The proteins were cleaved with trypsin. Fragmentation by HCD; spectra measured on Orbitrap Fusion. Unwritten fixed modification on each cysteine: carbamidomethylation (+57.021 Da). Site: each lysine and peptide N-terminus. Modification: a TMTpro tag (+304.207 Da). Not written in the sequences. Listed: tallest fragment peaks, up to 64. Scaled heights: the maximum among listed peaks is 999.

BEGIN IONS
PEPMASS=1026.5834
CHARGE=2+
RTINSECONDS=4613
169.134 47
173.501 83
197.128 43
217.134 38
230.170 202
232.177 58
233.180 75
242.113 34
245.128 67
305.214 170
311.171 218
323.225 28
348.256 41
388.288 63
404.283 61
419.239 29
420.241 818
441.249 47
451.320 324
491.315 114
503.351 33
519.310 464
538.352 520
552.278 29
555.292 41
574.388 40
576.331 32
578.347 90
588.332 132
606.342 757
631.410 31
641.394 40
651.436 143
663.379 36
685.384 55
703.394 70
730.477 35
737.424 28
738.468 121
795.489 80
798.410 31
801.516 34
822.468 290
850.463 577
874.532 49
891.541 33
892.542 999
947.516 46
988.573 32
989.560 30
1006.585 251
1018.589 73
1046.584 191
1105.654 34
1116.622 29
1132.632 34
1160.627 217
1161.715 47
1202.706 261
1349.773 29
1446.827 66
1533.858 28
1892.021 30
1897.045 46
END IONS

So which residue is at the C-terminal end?
K, lysine.

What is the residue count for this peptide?
14 residues long.

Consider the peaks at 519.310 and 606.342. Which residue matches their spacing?
With a residue mass of 87.032, serine (S) matches the gap of 87.032.

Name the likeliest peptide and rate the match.
DVSPFPVNPGSISK
ID confidence: 99%
Alternative assignments: none found

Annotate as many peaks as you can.
y1 at 451.320 | y2 at 538.352 | y3 at 651.436 | y4 at 738.468 | y5 at 795.489 | y6 at 892.542 | y7 at 1006.585 | y8 at 1105.654 | y9 at 1202.706 | y10 at 1349.773 | y11 at 1446.827 | y12 at 1533.858 | b1 at 420.241 | b2 at 519.310 | b3 at 606.342 | b4 at 703.394 | b5 at 850.463 | b6 at 947.516 | b7 at 1046.584 | b8 at 1160.627 | y6-H2O at 874.532 | y7-H2O at 988.573 | y7-NH3 at 989.560 | b3-H2O at 588.332 | b4-H2O at 685.384 | a2 at 491.315 | a3 at 578.347 | a5 at 822.468 | a7 at 1018.589 | a8 at 1132.632 | int PV-CO at 169.134 | int PV at 197.128 | int PF-CO at 217.134 | int PGS at 242.113 | int PF at 245.128 | int PVN at 311.171 | int PFPV at 441.249 | int PVNPGS at 552.278 | int PFPVN at 555.292 | intact tag at 305.214

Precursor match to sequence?
A theoretical m/z of 1026.5847 puts the error at -1.3 ppm.

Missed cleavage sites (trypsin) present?
No missed cleavages.

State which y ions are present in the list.
y1, y2, y3, y4, y5, y6, y7, y8, y9, y10, y11 and y12.

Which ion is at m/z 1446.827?
That peak, m/z 1446.827, is y11: the last 11 residues (PFPVNPGSISK), charge 1+.